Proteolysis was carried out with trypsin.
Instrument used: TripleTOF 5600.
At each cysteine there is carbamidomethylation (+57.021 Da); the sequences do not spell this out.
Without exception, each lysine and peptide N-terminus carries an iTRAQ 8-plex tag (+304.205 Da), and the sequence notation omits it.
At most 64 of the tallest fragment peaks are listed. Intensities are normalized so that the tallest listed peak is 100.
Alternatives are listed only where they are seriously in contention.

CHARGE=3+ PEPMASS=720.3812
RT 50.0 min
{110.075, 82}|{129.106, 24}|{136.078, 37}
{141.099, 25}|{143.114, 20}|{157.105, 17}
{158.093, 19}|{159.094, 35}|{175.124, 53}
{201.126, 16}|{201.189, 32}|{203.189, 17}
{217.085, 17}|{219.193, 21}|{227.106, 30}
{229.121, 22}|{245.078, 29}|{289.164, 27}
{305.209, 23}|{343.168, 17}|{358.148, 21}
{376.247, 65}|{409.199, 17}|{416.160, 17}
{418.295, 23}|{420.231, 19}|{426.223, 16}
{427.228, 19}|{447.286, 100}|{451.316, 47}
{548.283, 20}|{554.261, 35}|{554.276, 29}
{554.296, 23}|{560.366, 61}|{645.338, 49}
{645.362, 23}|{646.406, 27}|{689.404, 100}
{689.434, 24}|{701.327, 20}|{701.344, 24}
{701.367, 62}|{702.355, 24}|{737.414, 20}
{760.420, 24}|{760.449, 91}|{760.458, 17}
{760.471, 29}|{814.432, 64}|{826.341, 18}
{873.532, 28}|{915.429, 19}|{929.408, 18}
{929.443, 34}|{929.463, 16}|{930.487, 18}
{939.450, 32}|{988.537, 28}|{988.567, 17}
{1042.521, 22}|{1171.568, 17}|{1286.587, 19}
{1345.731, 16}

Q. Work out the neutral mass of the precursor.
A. Using (m/z − 1.00728) × 3, the mass is 2158.122 Da.

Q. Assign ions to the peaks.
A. 289.164 y3, 426.223 y4, 554.276 y6, 701.344 y7, 814.432 y8, 929.463 y9, 1171.568 y11, 1286.587 y12, 376.247 b1, 447.286 b2, 560.366 b3, 689.404 b4, 760.449 b5, 873.532 b6, 988.567 b7, 1345.731 b10, 158.093 y1-17, 409.199 y4-17

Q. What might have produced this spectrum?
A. AALEAIDELDLFGAHGGR [very high, 99%]